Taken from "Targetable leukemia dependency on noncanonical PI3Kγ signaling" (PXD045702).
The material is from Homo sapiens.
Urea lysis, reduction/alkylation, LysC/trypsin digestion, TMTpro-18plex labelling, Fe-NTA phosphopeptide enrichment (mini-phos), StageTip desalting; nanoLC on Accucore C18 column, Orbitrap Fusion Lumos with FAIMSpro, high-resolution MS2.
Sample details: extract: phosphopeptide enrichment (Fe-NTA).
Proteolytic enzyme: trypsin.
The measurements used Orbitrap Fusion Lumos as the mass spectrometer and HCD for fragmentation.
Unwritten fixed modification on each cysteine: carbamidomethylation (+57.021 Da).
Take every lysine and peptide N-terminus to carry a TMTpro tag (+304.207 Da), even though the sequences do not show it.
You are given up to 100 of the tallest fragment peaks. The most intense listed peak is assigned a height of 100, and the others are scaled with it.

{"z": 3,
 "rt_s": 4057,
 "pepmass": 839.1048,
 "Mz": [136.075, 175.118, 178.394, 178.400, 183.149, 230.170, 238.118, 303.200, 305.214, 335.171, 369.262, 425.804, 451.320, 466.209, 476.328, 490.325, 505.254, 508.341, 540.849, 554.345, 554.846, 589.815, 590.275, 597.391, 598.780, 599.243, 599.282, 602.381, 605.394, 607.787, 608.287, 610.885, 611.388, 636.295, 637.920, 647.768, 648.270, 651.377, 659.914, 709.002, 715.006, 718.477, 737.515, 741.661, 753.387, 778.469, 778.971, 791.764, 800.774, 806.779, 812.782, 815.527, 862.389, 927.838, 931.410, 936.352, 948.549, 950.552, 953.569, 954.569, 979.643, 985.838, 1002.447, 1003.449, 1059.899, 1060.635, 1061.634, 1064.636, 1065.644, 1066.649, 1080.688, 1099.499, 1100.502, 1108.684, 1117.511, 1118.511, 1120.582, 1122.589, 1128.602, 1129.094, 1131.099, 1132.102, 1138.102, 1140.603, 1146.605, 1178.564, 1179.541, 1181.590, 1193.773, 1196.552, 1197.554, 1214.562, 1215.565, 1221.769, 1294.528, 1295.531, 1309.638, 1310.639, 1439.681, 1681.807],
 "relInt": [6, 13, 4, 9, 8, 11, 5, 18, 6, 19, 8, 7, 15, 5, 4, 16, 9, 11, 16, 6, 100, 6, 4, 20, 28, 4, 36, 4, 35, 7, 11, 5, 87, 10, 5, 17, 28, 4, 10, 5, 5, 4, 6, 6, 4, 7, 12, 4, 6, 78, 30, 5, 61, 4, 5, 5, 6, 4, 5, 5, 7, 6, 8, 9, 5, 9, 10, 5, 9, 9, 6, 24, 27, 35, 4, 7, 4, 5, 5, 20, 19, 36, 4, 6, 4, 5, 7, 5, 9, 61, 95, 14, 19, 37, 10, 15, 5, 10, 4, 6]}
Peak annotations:
- 175.118: y1+ +R
- 505.254: y4+ +AQM
- 636.295: y5+ +M
- 862.389: y7+ +PE
- 599.243: y10++ +PAS(ph)
- 1294.528: y11+ +P
- 647.768: y11++
- 737.515: b1+ +K
- 369.262: b1++
- 425.804: b2++ +L
- 979.643: b3+ +E
- 490.325: b3++
- 1108.684: b4+ +E
- 554.846: b4++
- 1221.769: b5+ +I
- 611.388: b5++
- 659.914: b6++ +P
- 931.410: y8-H3PO4+
- 466.209: y8-H3PO4++
- 1002.447: y9-H3PO4+
- 1099.499: y10-H3PO4+
- 1196.552: y11-H3PO4+
- 598.780: y11-H3PO4++
- 1309.638: y12-H3PO4+
- 602.381: b5-H2O++
- 778.469: b9-H3PO4++
- 1080.688: a4+
- 1193.773: a5+
- 305.214: intact tag
- 599.282: y11-H3PO4++ M+1
- 778.971: b9-H3PO4++ M+1
- 1003.449: y9-H3PO4+ M+1
- 1100.502: y10-H3PO4+ M+1
- 1295.531: y11+ M+1
Matches:
* KLEEIPPAS(ph)PEMAQMR [99%]
Molecular formula: C94[13C]14H182N23[15N]4O34PS2
Calculated monoisotopic mass: 2514.2873 Da
Explained intensity: 48%
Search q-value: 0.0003
Residues whose order the peaks leave open: P7-S9, P10-E11, A13-M15